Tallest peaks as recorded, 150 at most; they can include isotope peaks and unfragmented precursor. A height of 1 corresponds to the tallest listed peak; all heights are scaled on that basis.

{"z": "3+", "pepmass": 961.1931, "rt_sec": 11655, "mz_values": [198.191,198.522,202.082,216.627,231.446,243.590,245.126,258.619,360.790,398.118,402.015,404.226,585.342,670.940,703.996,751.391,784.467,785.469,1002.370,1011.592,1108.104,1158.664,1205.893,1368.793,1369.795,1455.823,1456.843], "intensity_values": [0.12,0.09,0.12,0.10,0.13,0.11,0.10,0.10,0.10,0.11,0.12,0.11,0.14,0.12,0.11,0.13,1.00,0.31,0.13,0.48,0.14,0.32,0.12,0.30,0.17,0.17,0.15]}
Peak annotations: {"784.467": "y8", "1011.592": "y11", "1158.664": "y12", "785.469": "y8 M+1", "1368.793": "y14", "1369.795": "y14 M+1", "1455.823": "y15", "585.342": "int PLFGGI", "202.082": "b2"}
Ranking:
  SNMELVAQGVANIVSPLFGGIPVTGAIAR 60%

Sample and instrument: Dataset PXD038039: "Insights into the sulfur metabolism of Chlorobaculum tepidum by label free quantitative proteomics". Biological source: Chlorobaculum tepidum TLS. Sample details: material: whole cell lysate; time: 20 hours post incubation. The enzyme used for digestion was trypsin. Ion dissociation was performed by HCD.